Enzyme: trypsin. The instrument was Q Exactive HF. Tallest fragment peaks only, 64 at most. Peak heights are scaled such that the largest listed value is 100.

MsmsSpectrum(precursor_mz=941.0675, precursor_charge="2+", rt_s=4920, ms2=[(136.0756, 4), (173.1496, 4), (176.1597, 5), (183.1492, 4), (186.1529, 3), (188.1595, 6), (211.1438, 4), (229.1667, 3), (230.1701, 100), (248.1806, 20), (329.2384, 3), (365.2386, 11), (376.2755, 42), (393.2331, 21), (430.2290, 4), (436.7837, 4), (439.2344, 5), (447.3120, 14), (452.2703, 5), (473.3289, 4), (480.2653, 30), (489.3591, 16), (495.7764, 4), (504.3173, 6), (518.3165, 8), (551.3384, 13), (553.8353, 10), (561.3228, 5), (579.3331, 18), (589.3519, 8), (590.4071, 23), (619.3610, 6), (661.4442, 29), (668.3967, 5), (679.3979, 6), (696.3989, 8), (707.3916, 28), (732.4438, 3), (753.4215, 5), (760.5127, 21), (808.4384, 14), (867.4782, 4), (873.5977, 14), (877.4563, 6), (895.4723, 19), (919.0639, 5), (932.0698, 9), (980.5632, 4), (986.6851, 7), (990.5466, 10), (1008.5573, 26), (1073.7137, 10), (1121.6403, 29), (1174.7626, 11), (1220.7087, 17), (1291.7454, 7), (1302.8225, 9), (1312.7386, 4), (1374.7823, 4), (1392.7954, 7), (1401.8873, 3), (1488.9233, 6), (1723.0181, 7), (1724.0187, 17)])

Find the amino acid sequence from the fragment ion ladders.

The neutral mass calculated from the precursor m/z 941.0675 and charge 2+ is 1880.120 Da.

Series: y; read from: C-terminus; start: water plus a proton (19.018):
y1 376.2755: +357.2577 = K(+229.16)
y2 489.3591: +113.0836 = L/I
y3 590.4071: +101.0480 = T
y4 661.4442: +71.0371 = A
y5 760.5127: +99.0685 = V
y6 873.5977: +113.0850 = L/I
y7 986.6851: +113.0874 = L/I
y8 1073.7137: +87.0286 = S
y9 1174.7626: +101.0489 = T
y10 1302.8225: +128.0599 = Q
y11 1401.8873: +99.0648 = V
y12 1488.9233: +87.0360 = S
Remainder from the last y ion to MH+: 392.20 = Y with the terminal +229.16

b series, N-terminal residue first, counted from a proton (1.007):
b1 393.2331: +392.2258 = Y with the terminal +229.16
b2 480.2653: +87.0322 = S
b3 579.3331: +99.0678 = V
b4 707.3916: +128.0585 = Q
b5 808.4384: +101.0468 = T
b6 895.4723: +87.0339 = S
b7 1008.5573: +113.0850 = L/I
b8 1121.6403: +113.0830 = L/I
b9 1220.7087: +99.0684 = V
b10 1291.7454: +71.0367 = A
b11 1392.7954: +101.0500 = T
MH+ - H2O - last b ion: 470.32 = unidentified residues

Sequence matched: (tmt)-YSVQTSLIVATLK(tmt) (theoretical mass 1880.139 Da). The mass differences alone cannot distinguish L from I.

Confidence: high, 99%
Annotation:
y1	376.28
y2	489.36
y3	590.41
y4	661.44
y5	760.51
y6	873.60
y7	986.69
y8	1073.71
y9	1174.76
y10	1302.82
y11	1401.89
y12	1488.92
b1	393.23
b2	480.27
b3	579.33
b4	707.39
b5	808.44
b6	895.47
b7	1008.56
b8	1121.64
b9	1220.71
b10	1291.75
b11	1392.80
b3-H2O	561.32
b6-H2O	877.46
b7-H2O	990.55
b11-H2O	1374.78
a1	365.24
a2	452.27
a3	551.34
a4	679.40
a6	867.48
a7	980.56
precursor-H2O^2	932.07
internal QTSL	430.23
Imm-Y	136.08
cleaved tag	230.17